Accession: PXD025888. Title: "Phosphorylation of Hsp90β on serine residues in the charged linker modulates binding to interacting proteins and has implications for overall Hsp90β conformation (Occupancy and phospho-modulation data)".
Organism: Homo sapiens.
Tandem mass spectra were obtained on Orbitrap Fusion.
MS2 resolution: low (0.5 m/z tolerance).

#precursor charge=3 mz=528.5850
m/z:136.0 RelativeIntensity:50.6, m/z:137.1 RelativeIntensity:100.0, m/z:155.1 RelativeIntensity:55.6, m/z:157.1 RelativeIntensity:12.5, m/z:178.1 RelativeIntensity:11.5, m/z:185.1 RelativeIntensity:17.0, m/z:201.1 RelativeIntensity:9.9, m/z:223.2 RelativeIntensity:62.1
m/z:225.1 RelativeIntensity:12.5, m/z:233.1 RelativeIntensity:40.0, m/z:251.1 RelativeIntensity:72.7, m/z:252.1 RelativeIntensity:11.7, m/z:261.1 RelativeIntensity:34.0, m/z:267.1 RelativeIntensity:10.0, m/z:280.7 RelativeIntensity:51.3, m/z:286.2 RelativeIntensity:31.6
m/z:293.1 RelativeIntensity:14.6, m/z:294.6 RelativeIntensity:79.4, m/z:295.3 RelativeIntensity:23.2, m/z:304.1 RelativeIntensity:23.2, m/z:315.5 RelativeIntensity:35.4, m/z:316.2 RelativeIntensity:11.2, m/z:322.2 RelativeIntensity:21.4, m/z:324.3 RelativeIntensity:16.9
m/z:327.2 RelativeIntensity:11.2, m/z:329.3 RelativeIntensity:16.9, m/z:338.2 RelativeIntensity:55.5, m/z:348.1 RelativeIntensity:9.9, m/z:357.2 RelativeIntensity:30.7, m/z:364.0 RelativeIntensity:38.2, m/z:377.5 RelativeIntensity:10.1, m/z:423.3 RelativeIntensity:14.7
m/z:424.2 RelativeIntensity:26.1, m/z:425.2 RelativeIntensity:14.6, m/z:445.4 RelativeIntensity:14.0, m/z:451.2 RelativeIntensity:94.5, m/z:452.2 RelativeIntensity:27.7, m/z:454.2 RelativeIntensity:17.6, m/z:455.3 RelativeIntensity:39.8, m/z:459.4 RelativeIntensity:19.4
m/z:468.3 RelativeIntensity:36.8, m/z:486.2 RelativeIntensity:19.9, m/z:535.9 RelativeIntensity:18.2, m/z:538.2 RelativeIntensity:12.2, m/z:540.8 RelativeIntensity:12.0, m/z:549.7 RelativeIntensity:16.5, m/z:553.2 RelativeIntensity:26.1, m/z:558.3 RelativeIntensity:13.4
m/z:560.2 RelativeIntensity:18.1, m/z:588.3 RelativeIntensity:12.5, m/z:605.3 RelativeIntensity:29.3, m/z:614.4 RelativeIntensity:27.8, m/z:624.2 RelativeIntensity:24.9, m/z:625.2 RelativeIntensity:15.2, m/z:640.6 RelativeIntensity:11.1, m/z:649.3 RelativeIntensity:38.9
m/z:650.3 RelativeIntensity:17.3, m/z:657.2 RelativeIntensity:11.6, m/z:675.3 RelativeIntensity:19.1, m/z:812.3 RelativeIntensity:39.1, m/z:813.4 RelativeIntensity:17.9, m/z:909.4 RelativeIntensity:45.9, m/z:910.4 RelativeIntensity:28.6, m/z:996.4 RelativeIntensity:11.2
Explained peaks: 136.0 [imm. Y], 137.1 [y1-18], 155.1 [y1], 223.2 [a2], 233.1 [b2-18], 251.1 [b2], 286.2 [y2], 294.6 [b5(2+)], 304.1 [b3-18], 322.2 [b3], 329.3 [b6-18(2+)], 338.2 [b6(2+)], 357.2 [y3], 451.2 [b4], 452.2 [b4 isotope], 455.3 [y7(2+)], 459.4 [b8-18(2+)], 468.3 [b8(2+)], 486.2 [y4], 540.8 [b9-18(2+)], 549.7 [b9(2+)], 558.3 [y9-18(2+)], 588.3 [b5], 605.3 [b10-18(2+)], 614.4 [b10(2+)], 649.3 [y5], 650.3 [y5 isotope], 675.3 [b6], 812.3 [y6], 813.4 [y6 isotope], 909.4 [y7], 910.4 [y7 isotope], 996.4 [y8]
Matches: {"HLAEHSPYYEAMK[+8.0142]": "very strong"}
Elemental formula: C65[13C]6H102N16[15N]2O21S; Calculated mass: 1582.7330 Da; Precursor mass error: +0.1 ppm; Explained intensity: 68%; Cleavages seen: 11 of 12; Source protein: Heat shock protein 75 kDa, mitochondrial (TRAP1, Q12931); Taxon: Homo sapiens; Observed mass: 1582.733 Da